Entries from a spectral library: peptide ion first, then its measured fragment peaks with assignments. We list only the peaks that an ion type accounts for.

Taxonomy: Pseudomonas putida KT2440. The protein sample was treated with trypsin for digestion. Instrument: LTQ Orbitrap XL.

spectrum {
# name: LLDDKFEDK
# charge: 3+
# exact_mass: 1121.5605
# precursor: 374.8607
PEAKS
[84.081,15] (K-NH3 immonium)
[86.097,100] (L/I immonium)
[120.081,1] (F immonium)
[129.102,20] (y(1)-H2O)
[130.086,5] (y(1)-NH3)
[147.112,10] (y(1))
[199.180,15] (a(2))
[262.140,10] (y(2))
[448.703,12] (y(7)++)
[505.244,6] (y(8)++)
[538.248,7] (y(4))
[896.399,5] (y(7))
}
Confidence: confident, 99%

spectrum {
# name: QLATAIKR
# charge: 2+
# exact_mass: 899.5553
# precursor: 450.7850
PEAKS
[86.097,7] (L/I immonium)
[101.071,2] (a(1))
[175.119,23] (y(1))
[214.154,29] (a(2))
[224.138,12] (b(2)-H2O)
[242.149,8] (b(2))
[294.694,17] (y(5)++)
[303.215,5] (y(2))
[330.212,12] (y(6)++)
[416.297,13] (y(3))
[441.779,100] (prec-H2O++)
[442.275,90] (prec-NH3++)
[487.335,19] (y(4))
[588.380,22] (y(5))
[659.418,56] (y(6))
}
Confidence: confident, 99%